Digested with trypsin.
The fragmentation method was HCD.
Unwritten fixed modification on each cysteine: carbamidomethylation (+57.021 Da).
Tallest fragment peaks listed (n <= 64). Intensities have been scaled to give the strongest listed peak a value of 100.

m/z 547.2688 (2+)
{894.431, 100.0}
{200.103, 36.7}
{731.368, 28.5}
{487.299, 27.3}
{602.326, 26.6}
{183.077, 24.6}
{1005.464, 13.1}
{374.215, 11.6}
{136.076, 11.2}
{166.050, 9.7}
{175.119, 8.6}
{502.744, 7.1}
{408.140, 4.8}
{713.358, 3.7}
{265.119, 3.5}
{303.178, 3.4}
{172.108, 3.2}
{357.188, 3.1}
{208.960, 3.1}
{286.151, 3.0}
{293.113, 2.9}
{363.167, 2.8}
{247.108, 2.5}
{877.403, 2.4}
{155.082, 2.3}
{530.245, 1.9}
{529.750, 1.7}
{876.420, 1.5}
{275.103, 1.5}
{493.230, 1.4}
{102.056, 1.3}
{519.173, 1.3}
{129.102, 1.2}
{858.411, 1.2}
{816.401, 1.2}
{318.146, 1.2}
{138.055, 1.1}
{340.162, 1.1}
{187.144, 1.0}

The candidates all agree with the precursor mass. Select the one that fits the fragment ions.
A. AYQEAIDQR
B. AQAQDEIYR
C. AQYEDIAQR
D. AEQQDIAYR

The answer is C. Matches (b and y ions) = 5 for A, 3 for B, 9 for C and 1 for D.

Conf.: very strong
Explained peaks:
- y7, 894.431
- b2, 200.103
- y6, 731.368
- y4, 487.299
- y5, 602.326
- b2-17, 183.077
- y8-17, 1005.464
- y3, 374.215
- imm Y, 136.076
- y1, 175.119
- y8-18^2, 502.744
- internal-YED, 408.140
- y6-18, 713.358
- internal-YE-28, 265.119
- y2, 303.178
- a2, 172.108
- y3-17, 357.188
- y2-17, 286.151
- internal-YE, 293.113
- b3, 363.167
- y7-17, 877.403
- y7-18, 876.420
- internal-YE-18, 275.103
- imm E, 102.056